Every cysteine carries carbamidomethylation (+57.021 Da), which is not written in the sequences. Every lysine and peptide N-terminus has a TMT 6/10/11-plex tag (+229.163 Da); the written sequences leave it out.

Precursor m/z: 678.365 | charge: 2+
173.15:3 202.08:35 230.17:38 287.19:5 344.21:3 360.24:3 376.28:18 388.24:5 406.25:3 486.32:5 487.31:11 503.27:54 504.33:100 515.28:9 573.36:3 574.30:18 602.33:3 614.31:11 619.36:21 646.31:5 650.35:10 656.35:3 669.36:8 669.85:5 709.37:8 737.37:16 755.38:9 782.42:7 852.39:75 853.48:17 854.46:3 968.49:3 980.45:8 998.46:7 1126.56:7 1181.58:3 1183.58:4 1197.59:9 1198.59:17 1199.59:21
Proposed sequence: GTDAYN(deam)QK
How sure: 0.99
Mods: deamidation on N6; Chemical formula: C53[13C]8H96N12[15N]2O20; Explained intensity: 69%; Backbone bonds with an ion: 7 of 7
Matched peaks: 376.28 y1 +K, 504.33 y2 +Q, 619.36 y3 +N(deam), 782.42 y4 +Y, 968.49 y6 +DA, 287.19 b1 +G, 388.24 b2 +T, 503.27 b3 +D, 574.30 b4 +A, 737.37 b5 +Y, 852.39 b6 +N(deam), 980.45 b7 +Q, 486.32 y2-H2O, 487.31 y2-NH3, 602.33 y3-NH3, 360.24 a2, 709.37 a5, 669.36 p-H2O 2+, 669.85 p-NH3 2+, 230.17 intact tag

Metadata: Sample organism: Chryseobacterium sp. P567. Sample conditions: strain: WX1; material: cells; time: 24 h; medium: doxycycline degradation medium. The protein sample was treated with trypsin for digestion. Data were collected with HCD fragmentation on Orbitrap Exploris 480.